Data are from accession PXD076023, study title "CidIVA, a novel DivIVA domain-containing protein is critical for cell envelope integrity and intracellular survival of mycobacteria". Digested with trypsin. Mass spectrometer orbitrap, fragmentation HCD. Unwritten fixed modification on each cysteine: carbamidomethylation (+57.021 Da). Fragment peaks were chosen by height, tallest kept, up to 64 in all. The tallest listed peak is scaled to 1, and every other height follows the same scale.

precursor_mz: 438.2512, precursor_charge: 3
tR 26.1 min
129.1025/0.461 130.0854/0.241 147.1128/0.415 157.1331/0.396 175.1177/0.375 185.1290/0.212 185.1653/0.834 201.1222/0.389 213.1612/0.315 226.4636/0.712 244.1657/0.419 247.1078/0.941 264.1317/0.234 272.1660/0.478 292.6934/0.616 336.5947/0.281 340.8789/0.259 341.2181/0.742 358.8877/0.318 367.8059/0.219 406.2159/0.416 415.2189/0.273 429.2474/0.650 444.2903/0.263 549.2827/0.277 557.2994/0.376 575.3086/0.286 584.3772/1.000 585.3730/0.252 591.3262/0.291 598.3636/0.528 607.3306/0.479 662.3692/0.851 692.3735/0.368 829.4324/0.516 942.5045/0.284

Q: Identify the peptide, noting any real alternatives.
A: VSAILHTGYPVR
Match confidence: 0.99

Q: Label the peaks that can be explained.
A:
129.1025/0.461 [?] 130.0854/0.241 [?] 147.1128/0.415 [?] 157.1331/0.396 [?] 175.1177/0.375 [y1] 185.1290/0.212 [?] 185.1653/0.834 [?] 201.1222/0.389 [?] 213.1612/0.315 [?] 226.4636/0.712 [?] 244.1657/0.419 [?] 247.1078/0.941 [?] 264.1317/0.234 [?] 272.1660/0.478 [?] 292.6934/0.616 [?] 336.5947/0.281 [?] 340.8789/0.259 [?] 341.2181/0.742 [?] 358.8877/0.318 [?] 367.8059/0.219 [?] 406.2159/0.416 [y7-H2O++] 415.2189/0.273 [y7++] 429.2474/0.650 [?] 444.2903/0.263 [?] 549.2827/0.277 [?] 557.2994/0.376 [?] 575.3086/0.286 [?] 584.3772/1.000 [?] 585.3730/0.252 [?] 591.3262/0.291 [y5] 598.3636/0.528 [?] 607.3306/0.479 [?] 662.3692/0.851 [?] 692.3735/0.368 [y6] 829.4324/0.516 [y7] 942.5045/0.284 [b9]

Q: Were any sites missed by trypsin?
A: Zero missed sites.

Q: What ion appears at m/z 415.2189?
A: The ion at m/z 415.2189 is y7++, corresponding to the last 7 residues (HTGYPVR), charge 2+.

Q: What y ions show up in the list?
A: y1, y5, y6 and y7.

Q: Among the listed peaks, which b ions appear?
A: b9.